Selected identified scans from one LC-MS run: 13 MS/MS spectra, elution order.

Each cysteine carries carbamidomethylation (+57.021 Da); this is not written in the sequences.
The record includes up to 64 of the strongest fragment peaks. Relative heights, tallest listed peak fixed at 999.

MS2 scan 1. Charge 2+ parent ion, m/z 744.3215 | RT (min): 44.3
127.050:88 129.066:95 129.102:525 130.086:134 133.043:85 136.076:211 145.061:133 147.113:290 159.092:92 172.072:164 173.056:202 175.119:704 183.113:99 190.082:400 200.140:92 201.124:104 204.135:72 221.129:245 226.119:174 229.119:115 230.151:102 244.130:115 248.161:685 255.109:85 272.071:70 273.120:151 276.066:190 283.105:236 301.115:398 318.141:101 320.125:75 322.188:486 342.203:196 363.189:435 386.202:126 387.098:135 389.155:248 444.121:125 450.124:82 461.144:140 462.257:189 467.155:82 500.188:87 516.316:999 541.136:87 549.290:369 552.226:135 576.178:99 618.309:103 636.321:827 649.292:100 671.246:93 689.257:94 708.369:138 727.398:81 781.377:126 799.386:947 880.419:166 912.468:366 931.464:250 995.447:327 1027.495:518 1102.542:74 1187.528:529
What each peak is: 799.39 is y7; 636.32 is y6; 248.16 is y2; 1187.53 is y10; 129.10 is y1-H2O; 1027.50 is y9; 363.19 is y3; 301.12 is b3; 549.29 is y5; 912.47 is y8; 147.11 is y1; 283.11 is b3-H2O; 136.08 is Imm-Y; 173.06 is b2; 276.07 is int. CD; 462.26 is y4; 273.12 is a3; 461.14 is b4; 130.09 is y1-NH3; 145.06 is a2; 781.38 is y7-H2O; 444.12 is b4-NH3; 229.12 is int. DL; 201.12 is int. DL-CO; 618.31 is y6-H2O; 230.15 is y2-H2O; 649.29 is y11-H2O 2+; 576.18 is b5; 689.26 is b6; 671.25 is b6-H2O; 133.04 is Imm-C(cam)
Potential peptides:
- N[Deamidated]GQCDLYSSVDTK, probability 98%
Monoisotopic mass: 1486.6246 Da
From protein: Glutamate receptor (GRID2, A0A6J2DJ09)
Location: 808-820
Neutral mass: 1486.628 Da

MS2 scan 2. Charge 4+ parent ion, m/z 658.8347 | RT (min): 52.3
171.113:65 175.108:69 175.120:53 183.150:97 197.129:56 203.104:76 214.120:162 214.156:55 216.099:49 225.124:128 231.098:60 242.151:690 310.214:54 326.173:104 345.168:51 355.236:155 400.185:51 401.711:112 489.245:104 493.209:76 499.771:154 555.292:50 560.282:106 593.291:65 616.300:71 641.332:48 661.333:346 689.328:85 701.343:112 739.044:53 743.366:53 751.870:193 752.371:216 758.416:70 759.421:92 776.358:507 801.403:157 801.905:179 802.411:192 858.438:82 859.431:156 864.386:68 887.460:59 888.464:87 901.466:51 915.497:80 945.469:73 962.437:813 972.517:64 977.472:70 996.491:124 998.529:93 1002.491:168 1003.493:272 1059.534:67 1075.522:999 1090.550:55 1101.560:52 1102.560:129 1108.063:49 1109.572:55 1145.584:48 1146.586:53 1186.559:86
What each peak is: 752.37 is y12 2+ 13C; 751.87 is y12 2+; 802.41 is y13 2+ 13C2; 801.91 is y13 2+ 13C; 1002.49 is y17 2+; 801.40 is y13 2+; 859.43 is y7; 996.49 is y8; 701.34 is y11 2+; 203.10 is b2; 616.30 is y5; 175.11 is a2; 1109.57 is y9; 743.37 is b8; 901.47 is y15 2+; 400.19 is b5-H2O; 555.29 is y9 2+
Potential peptides:
- TTGGTPIDSSLVTYELHSRPEQDK at M+1, probability 90%
Monoisotopic mass: 2630.2824 Da
From protein: Dynactin subunit 2 (DCTN2, A0A6J2D278)
Location: 198-221
Neutral mass: 2631.310 Da (M+1 peak)

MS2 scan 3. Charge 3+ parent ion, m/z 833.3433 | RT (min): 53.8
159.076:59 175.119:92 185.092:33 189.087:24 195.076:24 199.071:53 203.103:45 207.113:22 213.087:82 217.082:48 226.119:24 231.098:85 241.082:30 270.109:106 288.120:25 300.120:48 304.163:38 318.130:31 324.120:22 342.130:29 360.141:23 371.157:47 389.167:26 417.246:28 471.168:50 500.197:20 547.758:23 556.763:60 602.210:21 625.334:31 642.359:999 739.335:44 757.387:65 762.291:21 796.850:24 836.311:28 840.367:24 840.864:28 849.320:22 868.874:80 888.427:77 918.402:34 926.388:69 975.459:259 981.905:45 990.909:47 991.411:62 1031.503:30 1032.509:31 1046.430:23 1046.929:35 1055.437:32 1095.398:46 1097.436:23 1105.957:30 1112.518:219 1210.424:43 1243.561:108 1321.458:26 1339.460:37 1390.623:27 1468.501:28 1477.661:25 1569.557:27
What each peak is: 642.36 is y5; 975.46 is y8; 1112.52 is y9; 1243.56 is y10; 270.11 is b3-H2O; 175.12 is y1; 231.10 is int. ET; 213.09 is int. DP; 868.87 is y15 2+; 888.43 is y7; 926.39 is y16 2+; 757.39 is y6; 991.41 is y17 2+ 13C; 556.76 is y9 2+; 159.08 is b2; 199.07 is int. SE-H2O; 471.17 is int. HSMD; 300.12 is int. SET-H2O; 217.08 is int. SE; 990.91 is y17 2+; 371.16 is b4-H2O; 203.10 is int. ET-CO; 981.91 is y17-H2O 2+; 739.34 is y12 2+; 304.16 is y2; 1046.93 is y18-H2O 2+ 13C; 185.09 is int. DP-CO; 1055.44 is y18 2+; 318.13 is int. SET; 625.33 is y5-NH3; 1105.96 is y19 2+; 342.13 is int. ETE-H2O; 840.86 is y14 2+ 13C; 417.25 is y3; 1390.62 is y11; 389.17 is b4; 288.12 is b3; 1477.66 is y12; 189.09 is int. SE-CO; 226.12 is int. PQ; 840.37 is y14 2+; 796.85 is y13 2+; 360.14 is int. ETE; 1046.43 is y18-H2O 2+; 1097.44 is y19-NH3 2+; 547.76 is y9-H2O 2+; 500.20 is b5-H2O
Potential peptides:
- ASETEEN[Deamidated]GSDSFMHSMDPQLER, probability 99%
Monoisotopic mass: 2497.0009 Da
From protein: Dynamin-1 (DNM1, A0A6J2ETG5)
Location: 636-657
Neutral mass: 2497.008 Da

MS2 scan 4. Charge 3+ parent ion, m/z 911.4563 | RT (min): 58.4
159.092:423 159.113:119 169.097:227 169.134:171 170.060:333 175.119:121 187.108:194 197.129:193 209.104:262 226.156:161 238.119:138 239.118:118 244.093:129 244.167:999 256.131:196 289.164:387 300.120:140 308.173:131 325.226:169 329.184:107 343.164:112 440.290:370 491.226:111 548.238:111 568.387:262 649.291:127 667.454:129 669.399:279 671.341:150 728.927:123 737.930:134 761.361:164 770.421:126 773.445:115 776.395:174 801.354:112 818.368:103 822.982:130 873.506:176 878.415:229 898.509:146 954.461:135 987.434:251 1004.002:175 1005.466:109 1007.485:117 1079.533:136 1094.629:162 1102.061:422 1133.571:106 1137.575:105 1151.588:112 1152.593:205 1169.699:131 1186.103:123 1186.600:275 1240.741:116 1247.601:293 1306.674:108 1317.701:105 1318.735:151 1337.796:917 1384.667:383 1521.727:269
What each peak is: 159.09 is Imm-W; 1102.06 is y19 2+; 289.16 is y2; 1384.67 is y12; 1247.60 is y11; 1186.60 is y21 2+ 13C; 1521.73 is y13; 169.10 is b2-H2O; 256.13 is b3-H2O; 187.11 is b2; 1004.00 is y17 2+; 776.40 is y7; 761.36 is y13 2+; 954.46 is y16 2+; 1186.10 is y21 2+; 175.12 is y1; 159.11 is a2; 343.16 is b4-H2O; 491.23 is y4; 1133.57 is y10; 1137.58 is y20 2+
Potential peptides:
- VSSSPAPVVSWLHHNEEVTAISDNR at M+1, probability 99%
Monoisotopic mass: 2730.3362 Da
From protein: Neural cell adhesion molecule 2 (NCAM2, A0A6J2CDN1)
Location: 138-162
Neutral mass: 2731.347 Da (M+1 peak)

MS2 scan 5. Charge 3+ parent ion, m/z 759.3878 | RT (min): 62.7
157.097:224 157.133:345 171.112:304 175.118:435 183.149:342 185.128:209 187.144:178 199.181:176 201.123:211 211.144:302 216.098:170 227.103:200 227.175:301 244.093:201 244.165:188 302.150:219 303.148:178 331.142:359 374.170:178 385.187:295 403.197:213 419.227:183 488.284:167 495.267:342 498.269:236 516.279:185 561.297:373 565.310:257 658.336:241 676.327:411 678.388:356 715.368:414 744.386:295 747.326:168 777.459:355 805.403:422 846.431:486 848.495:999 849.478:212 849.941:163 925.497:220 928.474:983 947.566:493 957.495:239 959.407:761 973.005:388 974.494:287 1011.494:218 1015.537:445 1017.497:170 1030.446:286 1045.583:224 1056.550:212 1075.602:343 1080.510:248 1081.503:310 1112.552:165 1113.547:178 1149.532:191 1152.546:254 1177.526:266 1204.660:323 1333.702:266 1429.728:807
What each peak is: 928.47 is y10; 1429.73 is y14; 715.37 is y14 2+; 973.01 is y19 2+; 331.14 is b3; 171.11 is b2; 744.39 is y8; 302.15 is int. PGF; 403.20 is int. PGFT; 244.09 is int. EGG; 516.28 is int. PGFTL; 419.23 is y5; 303.15 is a3; 374.17 is int. PEF; 216.10 is int. GAS
Potential peptides:
- LGCPGFTLPEFKPSPVEGGASK at M+1, probability 90%
Monoisotopic mass: 2274.1355 Da
From protein: Glutamate--cysteine ligase (GCLC, A0A6J2DMA9)
Location: 150-171
Neutral mass: 2275.142 Da (M+1 peak)

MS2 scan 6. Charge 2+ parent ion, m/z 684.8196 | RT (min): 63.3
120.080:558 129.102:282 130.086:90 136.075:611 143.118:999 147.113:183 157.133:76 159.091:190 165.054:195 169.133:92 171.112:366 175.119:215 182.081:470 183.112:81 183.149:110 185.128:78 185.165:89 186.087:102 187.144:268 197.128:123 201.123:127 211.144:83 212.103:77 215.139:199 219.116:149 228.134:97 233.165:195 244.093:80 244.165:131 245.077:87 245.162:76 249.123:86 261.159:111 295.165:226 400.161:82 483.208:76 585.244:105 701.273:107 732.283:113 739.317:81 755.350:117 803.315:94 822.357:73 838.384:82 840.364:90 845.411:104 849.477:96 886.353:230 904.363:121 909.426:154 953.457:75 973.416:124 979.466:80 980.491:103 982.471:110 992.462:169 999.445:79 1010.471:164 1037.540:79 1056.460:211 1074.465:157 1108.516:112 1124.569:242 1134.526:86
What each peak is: 143.12 is a2; 136.08 is Imm-Y; 120.08 is Imm-F; 182.08 is y1; 171.11 is b2; 295.17 is y2; 1056.46 is b10-H2O; 1010.47 is b10-CH4SO; 1074.47 is b10; 973.42 is b9; 755.35 is b7; 228.13 is b3; 1134.53 is y10-CH4SO; 838.38 is b8-CH4SO; 400.16 is int. DFH
Potential peptides:
- GLGQDFHM[Oxidation]ATLY, probability 99%
Monoisotopic mass: 1367.6180 Da
From protein: Prostaglandin-H2 D-isomerase (PTGDS, A0A6J2EY39)
Location: 138-149
Neutral mass: 1367.625 Da

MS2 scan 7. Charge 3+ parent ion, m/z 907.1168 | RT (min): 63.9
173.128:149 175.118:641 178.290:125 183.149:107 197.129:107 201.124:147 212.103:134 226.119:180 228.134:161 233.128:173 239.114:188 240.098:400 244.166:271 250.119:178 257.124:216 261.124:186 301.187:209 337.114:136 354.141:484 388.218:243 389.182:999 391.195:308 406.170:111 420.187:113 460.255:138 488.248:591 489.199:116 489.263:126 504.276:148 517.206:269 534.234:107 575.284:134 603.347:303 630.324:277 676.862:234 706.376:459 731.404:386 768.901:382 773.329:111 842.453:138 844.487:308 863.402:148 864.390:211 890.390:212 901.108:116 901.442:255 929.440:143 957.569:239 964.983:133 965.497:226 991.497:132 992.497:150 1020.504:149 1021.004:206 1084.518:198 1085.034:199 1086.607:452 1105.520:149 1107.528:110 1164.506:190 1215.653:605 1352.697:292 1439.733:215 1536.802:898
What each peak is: 1536.80 is y13; 175.12 is y1; 1215.65 is y10; 354.14 is b3-NH3; 1086.61 is y9; 240.10 is b2-NH3; 731.40 is y6; 768.90 is y13 2+; 844.49 is y7; 391.20 is y3; 603.35 is y5; 1352.70 is y11; 517.21 is b4-NH3; 901.44 is parent-NH3 3+ 13C; 957.57 is y8; 676.86 is y11 2+; 257.12 is b2; 1439.73 is y12; 1021.00 is y18-NH3 2+ 13C; 1084.52 is y19-NH3 2+; 1164.51 is b10-H2O; 239.11 is b2-H2O; 228.13 is int. QV; 173.13 is int. IS-CO; 1020.50 is y18-NH3 2+; 504.28 is y4; 201.12 is int. IS; 964.98 is y17 2+; 901.11 is parent-NH3 3+; 420.19 is int. YQQ; 406.17 is int. QNY; 773.33 is b6-NH3; 534.23 is b4
Potential peptides:
- QQNYQQASSFPSHEELLQVISER at M+1, probability 99%
Monoisotopic mass: 2717.3045 Da
From protein: Kinectin isoform X1 (KTN1, A0A6J2AZ53)
Location: 982-1004
Neutral mass: 2718.329 Da (M+1 peak)

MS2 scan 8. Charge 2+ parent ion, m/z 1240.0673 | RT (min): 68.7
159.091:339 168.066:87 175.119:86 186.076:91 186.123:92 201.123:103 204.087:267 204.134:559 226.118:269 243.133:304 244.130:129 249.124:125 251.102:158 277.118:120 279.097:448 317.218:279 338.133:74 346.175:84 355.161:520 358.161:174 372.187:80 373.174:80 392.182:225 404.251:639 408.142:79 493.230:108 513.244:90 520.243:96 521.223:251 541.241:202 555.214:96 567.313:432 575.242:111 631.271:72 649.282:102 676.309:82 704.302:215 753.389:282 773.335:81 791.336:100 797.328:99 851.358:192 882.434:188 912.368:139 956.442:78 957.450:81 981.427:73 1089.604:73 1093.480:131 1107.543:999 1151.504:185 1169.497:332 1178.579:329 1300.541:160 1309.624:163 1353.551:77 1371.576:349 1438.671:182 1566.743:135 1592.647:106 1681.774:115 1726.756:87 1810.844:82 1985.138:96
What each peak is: 1107.54 is y9; 404.25 is y4; 204.13 is y2; 355.16 is int. PQE; 279.10 is b2; 567.31 is y5; 1371.58 is b11; 159.09 is Imm-W; 1169.50 is b9; 1178.58 is y10; 243.13 is int. IE; 753.39 is y6; 317.22 is y3; 226.12 is int. PQ; 521.22 is b4; 392.18 is b3; 704.30 is int. PQEWY; 541.24 is int. PQEW; 882.43 is y7; 1438.67 is y12; 358.16 is int. DIE; 1309.62 is y11; 1300.54 is b10; 251.10 is a2; 912.37 is b7; 1566.74 is y13; 244.13 is int. DK; 249.12 is int. EF-CO; 277.12 is int. EF; 1681.77 is y14; 493.23 is a4; 201.12 is int. SL; 791.34 is int. PQEWYS; 797.33 is b6; 520.24 is int. FEDK; 186.12 is y2-H2O; 1810.84 is y15; 373.17 is int. EDK; 1353.55 is b11-H2O
Potential peptides:
- YDIEFEDKEMAPQEWYSLGK at M+1, probability 99%
Monoisotopic mass: 2477.1097 Da
From protein: Neural cell adhesion molecule L1 (L1CAM, A0A6J2EEB5)
Location: 648-667
Neutral mass: 2478.120 Da (M+1 peak)

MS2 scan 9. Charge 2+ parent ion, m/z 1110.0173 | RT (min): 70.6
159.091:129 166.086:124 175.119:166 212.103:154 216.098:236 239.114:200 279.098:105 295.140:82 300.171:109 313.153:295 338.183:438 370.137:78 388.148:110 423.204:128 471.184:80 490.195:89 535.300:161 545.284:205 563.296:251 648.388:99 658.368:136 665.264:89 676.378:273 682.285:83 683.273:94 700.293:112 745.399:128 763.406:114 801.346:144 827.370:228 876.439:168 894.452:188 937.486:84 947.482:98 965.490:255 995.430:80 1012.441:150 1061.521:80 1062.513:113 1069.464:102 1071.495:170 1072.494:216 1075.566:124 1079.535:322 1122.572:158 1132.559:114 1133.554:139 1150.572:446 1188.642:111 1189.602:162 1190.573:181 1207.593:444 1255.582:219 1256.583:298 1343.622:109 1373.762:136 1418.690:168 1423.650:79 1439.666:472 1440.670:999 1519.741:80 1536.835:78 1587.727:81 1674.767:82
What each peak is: 1440.67 is y12 13C; 1439.67 is y12; 338.18 is y2; 1256.58 is y10 13C; 827.37 is y6; 1255.58 is y10; 1072.49 is y8 13C; 1071.50 is y8; 876.44 is b8; 175.12 is y1; 159.09 is Imm-W; 300.17 is b2
Potential peptides:
- LWTSGSFPSPSPFPNYDYR at M+1, probability 90%
Monoisotopic mass: 2217.0167 Da
From protein: Synaptotagmin-12 (SYT12, A0A6J2BW88)
Location: 42-60
Neutral mass: 2218.020 Da (M+1 peak)

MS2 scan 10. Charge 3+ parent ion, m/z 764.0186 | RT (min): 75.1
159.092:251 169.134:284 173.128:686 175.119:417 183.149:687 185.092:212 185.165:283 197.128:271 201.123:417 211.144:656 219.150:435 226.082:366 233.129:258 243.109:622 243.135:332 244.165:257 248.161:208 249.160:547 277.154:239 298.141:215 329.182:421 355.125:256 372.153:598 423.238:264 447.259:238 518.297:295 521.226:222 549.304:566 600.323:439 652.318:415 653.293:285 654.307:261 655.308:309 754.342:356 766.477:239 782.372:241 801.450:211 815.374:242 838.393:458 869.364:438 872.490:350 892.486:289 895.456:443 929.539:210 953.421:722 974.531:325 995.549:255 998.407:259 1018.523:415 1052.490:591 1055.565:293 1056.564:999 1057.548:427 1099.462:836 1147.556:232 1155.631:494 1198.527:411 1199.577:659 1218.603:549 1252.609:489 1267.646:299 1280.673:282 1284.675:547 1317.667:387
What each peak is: 1099.46 is y9; 869.36 is y7; 175.12 is y1; 1198.53 is y10; 754.34 is y6; 653.29 is y5; 423.24 is y3; 998.41 is y8; 815.37 is b7
Potential peptides:
- NNLDQMVYIVTEDTDDFTR at M+1, probability 90%
Monoisotopic mass: 2288.0267 Da
From protein: Phospholipid scramblase (PLSCR4, A0A6J2CFQ8)
Location: 147-165
Neutral mass: 2289.034 Da (M+1 peak)

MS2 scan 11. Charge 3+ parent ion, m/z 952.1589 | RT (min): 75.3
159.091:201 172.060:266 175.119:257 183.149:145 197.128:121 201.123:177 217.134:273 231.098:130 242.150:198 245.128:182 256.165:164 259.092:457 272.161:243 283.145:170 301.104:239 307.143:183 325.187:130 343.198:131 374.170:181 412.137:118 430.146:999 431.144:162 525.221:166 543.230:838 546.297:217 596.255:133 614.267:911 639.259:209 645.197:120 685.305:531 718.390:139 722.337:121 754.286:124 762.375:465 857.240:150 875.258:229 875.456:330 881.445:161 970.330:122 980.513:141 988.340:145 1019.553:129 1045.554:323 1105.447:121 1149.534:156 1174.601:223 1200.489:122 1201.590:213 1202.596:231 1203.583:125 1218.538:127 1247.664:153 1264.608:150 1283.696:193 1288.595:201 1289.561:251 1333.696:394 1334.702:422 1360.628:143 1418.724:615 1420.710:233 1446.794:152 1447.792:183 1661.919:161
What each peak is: 1418.72 is y13; 762.38 is y7; 875.46 is y8; 1045.55 is y10; 175.12 is y1; 272.16 is b3; 1174.60 is y11; 546.30 is y5; 1203.58 is b11-H2O
Potential peptides:
- SALLYDSLQTENVPFEGLLSEGNSIR at M+2, probability 85%
Monoisotopic mass: 2851.4240 Da
From protein: Seizure 6-like protein (SEZ6L, A0A6J2BMQ1)
Location: 508-533
Neutral mass: 2853.455 Da (M+2 peak)

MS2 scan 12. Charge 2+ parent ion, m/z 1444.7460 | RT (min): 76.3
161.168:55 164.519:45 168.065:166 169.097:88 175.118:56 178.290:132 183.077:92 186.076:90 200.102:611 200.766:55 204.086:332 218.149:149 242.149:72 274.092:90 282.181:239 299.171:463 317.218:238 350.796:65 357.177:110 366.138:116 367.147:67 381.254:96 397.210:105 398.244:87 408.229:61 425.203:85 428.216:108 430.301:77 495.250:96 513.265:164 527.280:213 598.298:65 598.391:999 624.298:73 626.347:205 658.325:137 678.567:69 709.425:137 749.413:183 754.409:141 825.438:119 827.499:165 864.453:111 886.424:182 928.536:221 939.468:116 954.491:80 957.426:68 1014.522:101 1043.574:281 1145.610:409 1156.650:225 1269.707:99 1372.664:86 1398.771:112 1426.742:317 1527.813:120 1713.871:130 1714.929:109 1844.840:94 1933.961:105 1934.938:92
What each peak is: 598.39 is y6; 200.10 is b2; 299.17 is b3; 1043.57 is y10; 282.18 is int. PAI; 317.22 is y3; 1156.65 is y11; 928.54 is y9; 626.35 is b6; 827.50 is y8; 513.27 is b5; 218.15 is y2; 754.41 is b7; 709.43 is y7-NH3; 1527.81 is y14; 825.44 is b8; 1398.77 is y13; 357.18 is int. DLQ; 428.22 is int. DLQA; 1933.96 is y17; 495.25 is b5-H2O; 183.08 is b2-NH3; 169.10 is int. PA; 398.24 is b4; 954.49 is b9; 430.30 is y4; 242.15 is int. LQ
Potential peptides:
- AQVVDLQAEGYWEELLDTTQPAIVAK at M+1, probability 99%
Monoisotopic mass: 2886.4651 Da
From protein: F-box only protein 2 (FBXO2, A0A6J2B0E9)
Location: 196-221
Neutral mass: 2887.477 Da (M+1 peak)

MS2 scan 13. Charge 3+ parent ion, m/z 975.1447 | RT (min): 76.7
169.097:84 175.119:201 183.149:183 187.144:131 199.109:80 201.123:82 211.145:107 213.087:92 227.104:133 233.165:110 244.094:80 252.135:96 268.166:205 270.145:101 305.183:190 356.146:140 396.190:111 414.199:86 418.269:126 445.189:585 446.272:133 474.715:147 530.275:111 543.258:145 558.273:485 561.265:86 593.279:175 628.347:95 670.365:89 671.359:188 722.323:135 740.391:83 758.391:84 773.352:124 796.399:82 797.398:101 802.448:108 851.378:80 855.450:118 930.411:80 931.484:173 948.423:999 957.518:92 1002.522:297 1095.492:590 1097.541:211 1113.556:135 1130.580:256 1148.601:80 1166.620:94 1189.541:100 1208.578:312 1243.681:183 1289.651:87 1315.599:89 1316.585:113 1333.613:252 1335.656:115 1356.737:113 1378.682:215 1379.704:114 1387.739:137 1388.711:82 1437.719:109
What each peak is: 948.42 is y8; 1095.49 is y9; 1208.58 is y10; 1333.61 is b13; 1378.68 is y12; 268.17 is int. PLG; 593.28 is y5; 474.72 is y8 2+; 543.26 is b6-H2O; 356.15 is int. PEE; 722.32 is y6; 1316.59 is b13-NH3; 396.19 is b5-H2O; 797.40 is b9-H2O 13C; 270.15 is int. PAT; 252.14 is int. PAT-H2O; 1315.60 is b13-H2O; 414.20 is b5; 561.27 is b6; 796.40 is b9-H2O; 930.41 is y8-H2O; 851.38 is y7
Potential peptides:
- GSPATFGPVFEDQPLGLLFPEESTEEK at M+2, probability 90%
Monoisotopic mass: 2920.4018 Da
From protein: Contactin-2 (CNTN2, A0A6J2EL89)
Location: 30-56
Neutral mass: 2922.412 Da (M+2 peak)

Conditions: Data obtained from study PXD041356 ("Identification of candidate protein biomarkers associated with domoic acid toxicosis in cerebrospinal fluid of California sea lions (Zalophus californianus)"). Biological source: Zalophus californianus. Post-mortem CSF (100 µg protein) lysed in SDS/TEAB, reduced with DTT, alkylated with chloroacetamide, S-Trap trypsin digestion, C18 cleanup; nano-LC C18 65 min gradient on Orbitrap Fusion Lumos, positive mode, DDA with HCD. The sample: material: cerebrospinal fluid; setting: stranded animals in rehabilitation, collected post-mortem. The digestion used trypsin. The mass spectrometer used for acquisition was Orbitrap Fusion Lumos.